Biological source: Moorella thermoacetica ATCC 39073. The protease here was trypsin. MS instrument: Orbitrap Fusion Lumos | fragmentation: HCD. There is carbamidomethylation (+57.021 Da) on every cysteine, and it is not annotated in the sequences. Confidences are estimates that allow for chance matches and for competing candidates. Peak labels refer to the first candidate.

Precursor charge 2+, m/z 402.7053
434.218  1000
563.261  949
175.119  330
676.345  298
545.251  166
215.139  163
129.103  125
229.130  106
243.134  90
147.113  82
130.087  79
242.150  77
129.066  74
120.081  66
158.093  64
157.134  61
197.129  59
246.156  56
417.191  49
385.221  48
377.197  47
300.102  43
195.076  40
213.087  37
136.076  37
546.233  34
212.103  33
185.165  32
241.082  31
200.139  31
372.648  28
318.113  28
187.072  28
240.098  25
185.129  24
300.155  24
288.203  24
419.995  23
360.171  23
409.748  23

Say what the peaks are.
175.119,y1 +R
246.156,y2 +A
377.197,y3 +M
434.218,y4 +G
563.261,y5 +E
676.345,y6 +L
129.066,b2 +GA
242.150,b3 +L
158.093,y1-NH3
229.130,y2-NH3
360.171,y3-NH3
417.191,y4-NH3
545.251,y5-H2O
546.233,y5-NH3
157.134,int AL-CO
185.129,int AL
187.072,int EG
215.139,int LE-CO
243.134,int LE
300.102,int EGM-H2O
300.155,int LEG
318.113,int EGM

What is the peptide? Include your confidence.
GALEGMAR
Estimated probability: 0.99

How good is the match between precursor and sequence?
A theoretical m/z of 402.7053 puts the error at +0.1 ppm.

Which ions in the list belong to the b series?
b2 and b3.

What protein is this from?
ATP synthase subunit c (atpE, Q2RFX4), residues 30 to 37.